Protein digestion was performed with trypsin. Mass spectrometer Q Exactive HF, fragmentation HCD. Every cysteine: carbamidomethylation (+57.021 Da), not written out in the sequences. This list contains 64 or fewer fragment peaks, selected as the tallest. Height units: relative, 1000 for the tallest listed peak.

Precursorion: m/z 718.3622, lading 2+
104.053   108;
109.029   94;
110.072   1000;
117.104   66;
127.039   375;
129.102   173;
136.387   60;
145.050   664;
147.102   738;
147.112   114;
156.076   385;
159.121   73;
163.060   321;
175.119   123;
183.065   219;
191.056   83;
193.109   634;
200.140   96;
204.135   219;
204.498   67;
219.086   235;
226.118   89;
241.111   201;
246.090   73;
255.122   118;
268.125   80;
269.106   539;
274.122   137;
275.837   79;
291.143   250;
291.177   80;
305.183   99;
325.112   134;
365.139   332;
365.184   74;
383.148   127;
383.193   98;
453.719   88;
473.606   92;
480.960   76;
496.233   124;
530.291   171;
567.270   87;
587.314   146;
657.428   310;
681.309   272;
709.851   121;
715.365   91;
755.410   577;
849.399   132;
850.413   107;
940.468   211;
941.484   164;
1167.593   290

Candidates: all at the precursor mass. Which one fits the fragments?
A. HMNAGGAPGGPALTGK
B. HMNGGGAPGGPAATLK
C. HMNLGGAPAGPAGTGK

Answer: C

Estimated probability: 99%
Peak identities: 104.053 (imm M), 110.072 (imm H), 129.102 (y1-H2O), 147.112 (y1), 204.135 (y2), 226.118 (int GAP), 241.111 (a2), 246.090 (int MN), 269.106 (b2), 305.183 (y3), 365.139 (b3-H2O), 383.148 (b3), 453.719 (b10++), 496.233 (b4), 530.291 (y6), 587.314 (y7), 681.309 (b7), 709.851 (p-NH3++), 755.410 (y9), 849.399 (b9), 940.468 (y12), 1167.593 (y14)